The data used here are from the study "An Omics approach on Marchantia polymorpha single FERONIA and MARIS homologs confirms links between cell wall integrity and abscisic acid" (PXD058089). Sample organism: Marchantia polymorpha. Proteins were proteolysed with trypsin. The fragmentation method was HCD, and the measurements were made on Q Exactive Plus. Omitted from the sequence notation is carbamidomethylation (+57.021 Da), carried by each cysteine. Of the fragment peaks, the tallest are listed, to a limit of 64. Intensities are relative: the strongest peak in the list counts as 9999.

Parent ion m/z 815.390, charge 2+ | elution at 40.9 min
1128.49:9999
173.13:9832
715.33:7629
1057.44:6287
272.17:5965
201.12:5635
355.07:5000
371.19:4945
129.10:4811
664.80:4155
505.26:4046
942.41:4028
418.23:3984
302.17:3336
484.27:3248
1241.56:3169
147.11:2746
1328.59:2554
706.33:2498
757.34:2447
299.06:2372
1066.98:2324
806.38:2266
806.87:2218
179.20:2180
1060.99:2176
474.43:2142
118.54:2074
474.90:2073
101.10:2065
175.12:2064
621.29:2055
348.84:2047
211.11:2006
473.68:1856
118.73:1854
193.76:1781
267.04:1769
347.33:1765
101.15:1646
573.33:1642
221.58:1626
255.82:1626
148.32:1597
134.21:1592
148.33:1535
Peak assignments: [(147.11, "y_1"), (418.23, "y_4"), (505.26, "y_5"), (757.34, "y_7"), (942.41, "y_9"), (1057.44, "y_10"), (1128.49, "y_11"), (1241.56, "y_12"), (621.29, "y_12 2+"), (1328.59, "y_13"), (664.80, "y_13 2+"), (715.33, "y_14 2+"), (201.12, "b_2"), (302.17, "b_3"), (573.33, "b_6"), (129.10, "y_1-H2O"), (706.33, "y_14-H2O 2+"), (371.19, "b_4-H2O"), (484.27, "b_5-H2O"), (173.13, "a_2"), (806.38, "parent-H2O 2+"), (806.87, "parent-NH3 2+")]
Best match: SLTSLADNAHDSPSSK (prob. 0.99)
Theoretical neutral mass: 1628.7642 Da | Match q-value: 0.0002 | Neutral mass: 1628.765 Da | Stretches of unproven order: S1-L2, N8-A9, H10-D11, P13-S15